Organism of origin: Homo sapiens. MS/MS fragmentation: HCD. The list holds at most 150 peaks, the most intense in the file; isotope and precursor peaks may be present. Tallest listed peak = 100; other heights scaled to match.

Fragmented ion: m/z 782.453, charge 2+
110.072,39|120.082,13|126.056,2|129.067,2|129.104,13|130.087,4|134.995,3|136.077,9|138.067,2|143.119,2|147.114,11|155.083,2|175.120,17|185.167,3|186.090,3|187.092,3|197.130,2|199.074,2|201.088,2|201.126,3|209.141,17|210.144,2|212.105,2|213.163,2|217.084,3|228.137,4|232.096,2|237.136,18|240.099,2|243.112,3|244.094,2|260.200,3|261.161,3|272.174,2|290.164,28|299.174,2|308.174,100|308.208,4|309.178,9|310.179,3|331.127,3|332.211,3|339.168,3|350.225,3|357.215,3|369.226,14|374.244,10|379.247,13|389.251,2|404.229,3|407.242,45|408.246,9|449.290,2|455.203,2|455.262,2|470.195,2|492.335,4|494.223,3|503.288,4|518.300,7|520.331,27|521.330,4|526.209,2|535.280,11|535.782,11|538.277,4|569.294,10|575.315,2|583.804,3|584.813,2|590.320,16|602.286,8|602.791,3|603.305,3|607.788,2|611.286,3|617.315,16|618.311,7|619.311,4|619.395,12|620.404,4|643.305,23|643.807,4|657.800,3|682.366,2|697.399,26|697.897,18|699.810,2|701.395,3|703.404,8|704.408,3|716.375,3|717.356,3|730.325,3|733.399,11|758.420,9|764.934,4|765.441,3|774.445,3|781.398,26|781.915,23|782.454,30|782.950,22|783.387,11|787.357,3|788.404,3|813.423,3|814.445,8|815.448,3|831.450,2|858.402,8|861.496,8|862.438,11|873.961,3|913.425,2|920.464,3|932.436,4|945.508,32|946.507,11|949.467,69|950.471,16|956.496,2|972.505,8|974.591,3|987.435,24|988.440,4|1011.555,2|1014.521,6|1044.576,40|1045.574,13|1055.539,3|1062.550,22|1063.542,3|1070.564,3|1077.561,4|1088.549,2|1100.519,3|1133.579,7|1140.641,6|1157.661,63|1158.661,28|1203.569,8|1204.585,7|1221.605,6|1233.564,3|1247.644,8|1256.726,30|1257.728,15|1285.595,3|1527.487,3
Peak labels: 110.072 = immonium H; 129.104 = y1-H2O; 130.087 = y1-NH3; 143.119 = a2; 147.114 = y1; 185.167 = VL-CO internal; 199.074 = SE-H2O internal; 201.126 = LS internal; 209.141 = HV-CO internal; 210.144 = HV-CO internal M+1; 213.163 = VL internal; 217.084 = SE internal; 228.137 = NL internal; 237.136 = HV internal; 243.112 = NQ internal; 244.094 = EN internal; 260.200 = y2; 290.164 = b3-H2O; 308.174 = b3; 309.178 = b3 M+1; 310.179 = b3 M+2; 331.127 = SEN internal; 357.215 = y3-NH3; 374.244 = y3; 379.247 = a4; 407.242 = b4; 408.246 = b4 M+1; 449.290 = HVLV internal; 455.262 = LVNQ internal; 492.335 = a5; 503.288 = y4; 520.331 = b5; 521.330 = b5 M+1; 590.320 = y5; 619.395 = b6; 620.404 = b6 M+1; 697.399 = y12++; 697.897 = y12++ M+1; 703.404 = y6; 704.408 = y6 M+1; 782.454 = prec++; 782.950 = prec++ M+1; 814.445 = y7-NH3; 815.448 = y7-NH3 M+1; 831.450 = y7; 861.496 = b8; 945.508 = y8; 946.507 = y8 M+1; 974.591 = b9; 1044.576 = y9; 1045.574 = y9 M+1; 1140.641 = y10-NH3; 1157.661 = y10; 1158.661 = y10 M+1; 1256.726 = y11; 1257.728 = y11 M+1
Peptide call: GLHVLVNQLSENLK
Posterior probability: 0.99
Modifications: none | Calculated monoisotopic mass: 1562.8780 Da | Matched intensity: 57% | Species: Homo sapiens | Residues the ladder does not order: G1-L2